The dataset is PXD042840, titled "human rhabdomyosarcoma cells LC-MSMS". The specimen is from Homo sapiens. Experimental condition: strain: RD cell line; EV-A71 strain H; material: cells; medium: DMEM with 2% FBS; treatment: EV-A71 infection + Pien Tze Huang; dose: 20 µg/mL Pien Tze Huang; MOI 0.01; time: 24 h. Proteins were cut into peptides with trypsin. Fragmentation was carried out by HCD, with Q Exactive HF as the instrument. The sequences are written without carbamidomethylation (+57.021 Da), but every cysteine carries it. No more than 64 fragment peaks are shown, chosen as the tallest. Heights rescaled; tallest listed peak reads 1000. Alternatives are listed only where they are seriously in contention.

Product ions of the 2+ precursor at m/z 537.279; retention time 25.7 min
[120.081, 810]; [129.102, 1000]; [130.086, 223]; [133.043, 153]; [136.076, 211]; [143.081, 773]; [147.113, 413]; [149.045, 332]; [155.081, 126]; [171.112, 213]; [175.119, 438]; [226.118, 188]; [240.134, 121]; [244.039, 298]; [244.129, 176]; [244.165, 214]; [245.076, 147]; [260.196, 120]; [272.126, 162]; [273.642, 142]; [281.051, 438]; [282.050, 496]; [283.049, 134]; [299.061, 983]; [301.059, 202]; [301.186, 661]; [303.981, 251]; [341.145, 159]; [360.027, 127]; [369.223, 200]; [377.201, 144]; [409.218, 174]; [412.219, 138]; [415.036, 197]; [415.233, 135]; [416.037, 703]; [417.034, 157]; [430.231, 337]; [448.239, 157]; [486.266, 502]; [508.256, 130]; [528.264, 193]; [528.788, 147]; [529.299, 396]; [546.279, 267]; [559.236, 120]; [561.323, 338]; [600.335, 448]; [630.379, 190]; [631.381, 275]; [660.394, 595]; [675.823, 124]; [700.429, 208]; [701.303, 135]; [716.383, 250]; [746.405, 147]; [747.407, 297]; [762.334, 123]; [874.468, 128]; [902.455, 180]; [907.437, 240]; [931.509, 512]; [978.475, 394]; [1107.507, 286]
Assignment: EDLGLHAYR, probable, 90%
Bonds covered: 5 of 8
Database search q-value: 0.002
Order taken from the database: E1-D2, G4-L5, A7-Y8
Assignments:
136.076	imm. Y
175.119	y1
245.076	b2
273.642	y4(2+)
409.218	y3
415.233	y7(2+)
528.264	b5
546.279	y4
716.383	y6